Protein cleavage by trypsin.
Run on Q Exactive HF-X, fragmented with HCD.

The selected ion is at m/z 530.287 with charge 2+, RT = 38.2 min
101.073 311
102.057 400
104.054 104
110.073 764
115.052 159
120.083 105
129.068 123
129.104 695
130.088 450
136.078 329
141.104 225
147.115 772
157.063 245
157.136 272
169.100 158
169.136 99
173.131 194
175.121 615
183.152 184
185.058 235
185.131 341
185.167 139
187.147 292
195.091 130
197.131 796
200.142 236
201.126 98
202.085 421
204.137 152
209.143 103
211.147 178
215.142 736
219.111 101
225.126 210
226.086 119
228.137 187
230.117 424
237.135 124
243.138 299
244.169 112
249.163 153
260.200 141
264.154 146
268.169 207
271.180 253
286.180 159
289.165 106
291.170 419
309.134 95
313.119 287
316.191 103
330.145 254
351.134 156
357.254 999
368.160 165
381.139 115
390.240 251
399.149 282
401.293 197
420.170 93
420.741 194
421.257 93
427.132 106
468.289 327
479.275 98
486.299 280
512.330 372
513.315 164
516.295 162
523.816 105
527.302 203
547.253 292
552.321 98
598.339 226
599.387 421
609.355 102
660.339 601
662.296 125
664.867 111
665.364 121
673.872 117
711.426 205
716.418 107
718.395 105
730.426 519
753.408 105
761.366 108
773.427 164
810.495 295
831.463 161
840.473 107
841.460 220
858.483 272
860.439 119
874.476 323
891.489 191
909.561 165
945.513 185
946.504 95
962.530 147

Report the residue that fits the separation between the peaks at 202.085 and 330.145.
The observed gap, 128.060, agrees with the residue mass of glutamine (Q), 128.059.

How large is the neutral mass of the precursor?
(m/z − 1.00728) × 2 = 1058.559 Da.

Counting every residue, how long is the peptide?
9 residues long.

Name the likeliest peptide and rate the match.
1. SNQMIEPIK (confident)

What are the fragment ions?
357.254 y3; 147.115 y1; 129.104 y1-H2O; 730.426 y6; 130.088 y1-NH3; 599.387 y5; 202.085 b2; 102.057 immonium E; 468.289 y4-H2O; 101.073 immonium Q; 313.119 b3-NH3; 486.299 y4; 858.483 y7; 330.145 b3; 185.058 b2-NH3; 841.460 y7-NH3; 420.741 y7-H2O(2+); 260.200 y2; 840.473 y7-H2O; 104.054 immonium M
Another precursor seems to contribute: IATIIEENR (2+), giving 175.121 y1; 185.131 b2; 286.180 b3; 289.165 y2; 547.253 y4; 660.339 y5; 773.427 y6; 874.476 y7; 945.513 y8